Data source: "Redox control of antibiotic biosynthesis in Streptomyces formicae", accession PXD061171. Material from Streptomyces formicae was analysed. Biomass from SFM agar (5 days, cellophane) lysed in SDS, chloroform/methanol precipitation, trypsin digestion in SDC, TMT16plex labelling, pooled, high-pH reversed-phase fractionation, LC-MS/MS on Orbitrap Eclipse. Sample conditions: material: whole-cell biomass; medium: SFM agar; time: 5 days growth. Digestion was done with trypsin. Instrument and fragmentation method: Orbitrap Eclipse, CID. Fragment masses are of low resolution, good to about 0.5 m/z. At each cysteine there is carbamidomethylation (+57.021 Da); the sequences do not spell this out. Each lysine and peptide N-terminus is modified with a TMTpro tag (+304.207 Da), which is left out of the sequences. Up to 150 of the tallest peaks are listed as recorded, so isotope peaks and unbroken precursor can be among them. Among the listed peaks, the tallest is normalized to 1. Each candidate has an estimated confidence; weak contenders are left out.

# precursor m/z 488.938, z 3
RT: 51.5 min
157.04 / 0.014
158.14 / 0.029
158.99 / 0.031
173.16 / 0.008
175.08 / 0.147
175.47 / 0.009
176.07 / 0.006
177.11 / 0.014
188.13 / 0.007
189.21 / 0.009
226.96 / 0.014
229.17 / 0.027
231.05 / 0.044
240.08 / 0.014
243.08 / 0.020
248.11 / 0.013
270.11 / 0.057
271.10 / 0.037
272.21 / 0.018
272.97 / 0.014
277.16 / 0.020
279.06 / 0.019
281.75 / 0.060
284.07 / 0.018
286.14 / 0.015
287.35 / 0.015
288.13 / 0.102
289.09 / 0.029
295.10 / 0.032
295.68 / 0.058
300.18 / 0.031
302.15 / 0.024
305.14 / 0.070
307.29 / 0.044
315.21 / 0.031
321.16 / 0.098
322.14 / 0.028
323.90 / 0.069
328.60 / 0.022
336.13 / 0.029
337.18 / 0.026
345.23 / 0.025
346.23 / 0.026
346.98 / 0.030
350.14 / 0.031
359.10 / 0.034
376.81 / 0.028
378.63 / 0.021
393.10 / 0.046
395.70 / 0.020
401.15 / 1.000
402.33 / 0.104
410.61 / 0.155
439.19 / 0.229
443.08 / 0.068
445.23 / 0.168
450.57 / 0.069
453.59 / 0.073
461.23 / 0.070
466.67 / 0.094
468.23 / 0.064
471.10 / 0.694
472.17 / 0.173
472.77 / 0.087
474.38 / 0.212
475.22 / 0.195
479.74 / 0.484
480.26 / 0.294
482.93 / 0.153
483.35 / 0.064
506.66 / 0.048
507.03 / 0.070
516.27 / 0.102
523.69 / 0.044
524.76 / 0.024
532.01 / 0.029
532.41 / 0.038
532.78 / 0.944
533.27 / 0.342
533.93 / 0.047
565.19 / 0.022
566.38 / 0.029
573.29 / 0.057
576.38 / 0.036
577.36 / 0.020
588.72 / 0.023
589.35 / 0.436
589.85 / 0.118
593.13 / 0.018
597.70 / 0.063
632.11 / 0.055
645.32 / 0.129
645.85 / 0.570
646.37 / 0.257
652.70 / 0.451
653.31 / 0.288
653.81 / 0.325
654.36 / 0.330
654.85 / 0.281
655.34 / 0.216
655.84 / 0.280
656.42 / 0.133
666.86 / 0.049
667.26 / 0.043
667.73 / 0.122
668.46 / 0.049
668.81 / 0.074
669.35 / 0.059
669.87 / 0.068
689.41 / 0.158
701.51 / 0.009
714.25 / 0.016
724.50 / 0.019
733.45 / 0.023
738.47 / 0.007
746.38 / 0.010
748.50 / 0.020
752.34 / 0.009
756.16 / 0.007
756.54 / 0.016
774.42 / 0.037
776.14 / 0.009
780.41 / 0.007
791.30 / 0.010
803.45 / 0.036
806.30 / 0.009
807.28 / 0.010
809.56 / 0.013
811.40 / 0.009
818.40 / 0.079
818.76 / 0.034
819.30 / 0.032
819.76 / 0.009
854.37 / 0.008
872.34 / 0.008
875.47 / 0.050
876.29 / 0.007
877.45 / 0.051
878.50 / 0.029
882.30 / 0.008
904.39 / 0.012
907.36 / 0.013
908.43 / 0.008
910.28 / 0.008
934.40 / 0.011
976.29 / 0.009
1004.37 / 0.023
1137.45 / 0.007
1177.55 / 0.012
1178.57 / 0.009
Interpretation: RETEEDLLR (prob. 0.99)
Modifications: only the fixed ones
Formula: C55[13C]7H106N16[15N]2O22
Intensity explained: 31%
Cleavages seen: 8 of 8
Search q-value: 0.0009
Species: Streptomyces formicae
Precursor neutral mass: 1463.792 Da
Labelled peaks: y1 175.08, y2 288.13, y3 401.15, y3 isotope 402.33, b4 2+ 410.61, b1 461.23, b5-NH3 2+ or b5-H2O 2+ 466.67, prec-H2O 3+ 482.93, y4 516.27, b6 2+ 532.78, b7 2+ 589.35, y5 645.32, b8 2+ 645.85, y6 774.42, y7 875.47, y7 isotope 876.29, y8 1004.37